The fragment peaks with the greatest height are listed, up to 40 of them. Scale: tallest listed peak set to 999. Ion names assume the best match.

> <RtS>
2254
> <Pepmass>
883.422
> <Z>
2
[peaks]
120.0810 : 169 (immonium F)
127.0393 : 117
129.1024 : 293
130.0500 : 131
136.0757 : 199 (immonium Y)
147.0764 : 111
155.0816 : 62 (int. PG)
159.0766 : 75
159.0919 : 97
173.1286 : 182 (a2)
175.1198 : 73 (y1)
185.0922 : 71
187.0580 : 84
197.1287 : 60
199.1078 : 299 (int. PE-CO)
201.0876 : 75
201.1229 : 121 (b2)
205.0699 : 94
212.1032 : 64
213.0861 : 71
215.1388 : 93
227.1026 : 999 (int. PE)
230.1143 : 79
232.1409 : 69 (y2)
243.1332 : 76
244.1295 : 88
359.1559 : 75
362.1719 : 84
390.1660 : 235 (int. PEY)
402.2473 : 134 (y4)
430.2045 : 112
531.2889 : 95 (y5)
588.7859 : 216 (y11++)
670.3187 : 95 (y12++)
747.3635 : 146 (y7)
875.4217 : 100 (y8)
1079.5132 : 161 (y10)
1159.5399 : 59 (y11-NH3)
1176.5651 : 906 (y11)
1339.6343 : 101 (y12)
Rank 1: SLPEYPGFQSEEGIGR
Estimated confidence: 0.99
Modified residues: none
Calculated monoisotopic mass: 1764.8319 Da
Matched intensity: 69%
Backbone bonds with an ion: 10 of 15
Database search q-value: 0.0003
Neutral mass: 1764.829 Da
Residues whose order the peaks leave open: S1-L2, P3-E4, G7-F8, S10-E11, G13-I14

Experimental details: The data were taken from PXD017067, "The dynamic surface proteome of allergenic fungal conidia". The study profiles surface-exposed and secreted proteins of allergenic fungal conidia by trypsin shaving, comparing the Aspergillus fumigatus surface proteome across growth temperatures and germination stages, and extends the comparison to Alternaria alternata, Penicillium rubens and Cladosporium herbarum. Sample conditions: organism: Alternaria alternata; material: resting conidia. Protease for the digest: trypsin. Acquired on Q Exactive.